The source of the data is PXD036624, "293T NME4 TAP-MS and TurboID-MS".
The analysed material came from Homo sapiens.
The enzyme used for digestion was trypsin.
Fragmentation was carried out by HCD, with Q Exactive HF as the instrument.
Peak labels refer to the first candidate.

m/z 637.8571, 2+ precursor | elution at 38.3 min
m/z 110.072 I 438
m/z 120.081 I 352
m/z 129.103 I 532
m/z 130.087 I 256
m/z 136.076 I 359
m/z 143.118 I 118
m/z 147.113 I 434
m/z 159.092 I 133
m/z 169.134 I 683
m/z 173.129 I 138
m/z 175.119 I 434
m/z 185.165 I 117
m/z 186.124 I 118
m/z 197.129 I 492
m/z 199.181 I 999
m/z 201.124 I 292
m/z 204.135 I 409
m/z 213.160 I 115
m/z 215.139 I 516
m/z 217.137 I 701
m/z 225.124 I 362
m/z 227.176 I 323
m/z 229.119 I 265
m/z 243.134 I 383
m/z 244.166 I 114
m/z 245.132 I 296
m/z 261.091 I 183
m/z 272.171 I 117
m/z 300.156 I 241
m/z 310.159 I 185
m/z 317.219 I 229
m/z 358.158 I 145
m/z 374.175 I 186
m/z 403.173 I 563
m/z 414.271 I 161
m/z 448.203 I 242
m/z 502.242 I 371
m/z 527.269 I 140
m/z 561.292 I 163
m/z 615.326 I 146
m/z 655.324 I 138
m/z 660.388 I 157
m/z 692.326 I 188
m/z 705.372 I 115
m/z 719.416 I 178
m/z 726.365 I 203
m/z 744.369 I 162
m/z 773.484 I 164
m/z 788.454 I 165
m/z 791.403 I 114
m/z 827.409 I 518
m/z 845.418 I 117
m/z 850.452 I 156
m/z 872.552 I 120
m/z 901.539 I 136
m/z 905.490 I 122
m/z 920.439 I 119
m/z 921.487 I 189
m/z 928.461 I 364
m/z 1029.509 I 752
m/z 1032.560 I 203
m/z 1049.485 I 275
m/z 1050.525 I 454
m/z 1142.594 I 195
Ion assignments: y1 at 147.113; y3 at 317.219; y6 at 660.388; y7 at 788.454; y8 at 901.539; y9 at 1032.560; b2 at 243.134; b3 at 374.175; b5 at 615.326; b9 at 1029.509; y1-H2O at 129.103; y1-NH3 at 130.087; b2-H2O at 225.124; a2 at 215.139; EAV internal at 300.156
Call: [+42.0106]-SLMIQTLEAVK
Confidence: 85%
PTMs: acetylation on the N-terminus | Chemical formula: C56H99N13O18S | Monoisotopic mass: 1273.6952 Da | Precursor mass error: +3.5 ppm | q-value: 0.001 | Neutral mass: 1273.700 Da